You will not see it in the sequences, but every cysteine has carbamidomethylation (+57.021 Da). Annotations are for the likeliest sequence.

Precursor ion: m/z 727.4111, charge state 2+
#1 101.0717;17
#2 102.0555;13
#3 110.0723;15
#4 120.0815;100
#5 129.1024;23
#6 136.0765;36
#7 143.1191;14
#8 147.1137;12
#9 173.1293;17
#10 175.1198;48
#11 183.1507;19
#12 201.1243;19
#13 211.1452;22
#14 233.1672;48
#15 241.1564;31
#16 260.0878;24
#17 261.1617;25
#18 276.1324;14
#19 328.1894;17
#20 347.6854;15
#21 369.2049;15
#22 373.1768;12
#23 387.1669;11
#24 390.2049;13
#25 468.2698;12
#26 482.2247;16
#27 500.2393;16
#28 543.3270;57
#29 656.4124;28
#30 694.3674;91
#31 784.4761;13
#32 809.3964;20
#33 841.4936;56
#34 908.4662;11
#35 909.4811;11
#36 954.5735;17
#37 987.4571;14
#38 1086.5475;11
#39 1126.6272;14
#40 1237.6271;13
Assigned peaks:
Imm-Q	101.0717
y1	175.1198
b2	241.1564
SGD internal	260.0878
b3	328.1894
LSGD internal	373.1768
b5-H2O	482.2247
b5	500.2393
y5	543.3270
y6	656.4124
y7	784.4761
y8	841.4936
y9	954.5735
y11	1126.6272
Putative peptide: [Formyl]-VLSGDLGQLPTGIR (prob. 85%)
Molecular formula: C63H108N18O21 | Calculated mass: 1452.7936 Da | Error: +9.6 ppm | Intensity explained: 37% | Taxon: Homo sapiens | Order not fixed by the main ion series: V1-L2, G4-D5, P10-I13

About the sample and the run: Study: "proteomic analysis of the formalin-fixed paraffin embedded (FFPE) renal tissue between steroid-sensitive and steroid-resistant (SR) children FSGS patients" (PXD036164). The sample analysed here came from Homo sapiens. The sample: material: kidney biopsy, formalin-fixed paraffin-embedded; clinical group: focal segmental glomerulosclerosis (children). Cleaved with trypsin. Note that the data were acquired on Q Exactive HF with HCD fragmentation.